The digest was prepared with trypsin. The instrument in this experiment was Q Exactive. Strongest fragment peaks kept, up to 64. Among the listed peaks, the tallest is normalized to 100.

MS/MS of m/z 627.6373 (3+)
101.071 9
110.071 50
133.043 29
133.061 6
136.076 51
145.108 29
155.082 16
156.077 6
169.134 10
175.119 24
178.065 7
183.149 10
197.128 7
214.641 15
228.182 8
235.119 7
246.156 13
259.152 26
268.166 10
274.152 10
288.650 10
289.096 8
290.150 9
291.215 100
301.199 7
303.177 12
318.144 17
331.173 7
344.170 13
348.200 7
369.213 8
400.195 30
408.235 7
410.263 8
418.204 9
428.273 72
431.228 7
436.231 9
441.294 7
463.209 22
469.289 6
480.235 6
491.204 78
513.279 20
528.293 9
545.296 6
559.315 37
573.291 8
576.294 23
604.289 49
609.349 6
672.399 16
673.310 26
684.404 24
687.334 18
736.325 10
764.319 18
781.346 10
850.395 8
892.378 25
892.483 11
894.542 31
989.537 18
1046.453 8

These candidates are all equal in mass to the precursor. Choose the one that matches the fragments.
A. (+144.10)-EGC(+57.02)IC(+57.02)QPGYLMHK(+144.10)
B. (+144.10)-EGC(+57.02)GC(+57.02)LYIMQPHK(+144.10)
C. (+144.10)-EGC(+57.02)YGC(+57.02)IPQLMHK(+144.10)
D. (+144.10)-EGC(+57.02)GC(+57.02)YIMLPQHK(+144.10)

Best fit: A

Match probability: 99%
Marked peaks:
- 101.071: immonium Q
- 110.071: immonium H
- 133.043: immonium C(cam)
- 136.076: immonium Y
- 145.108: tag ion
- 155.082: int(PG)
- 214.641: y2++
- 246.156: a1
- 274.152: b1
- 289.096: int(C(+57.02)Q)
- 291.215: y1
- 303.177: a2
- 318.144: int(PGY)
- 331.173: b2
- 410.263: y2-H2O
- 428.273: y2
- 431.228: int(PGYL)
- 463.209: a3
- 491.204: b3
- 559.315: y3
- 576.294: a4
- 604.289: b4
- 672.399: y4
- 736.325: a5
- 764.319: b5
- 892.378: b6
- 892.483: y6
- 989.537: y7
- 1046.453: b8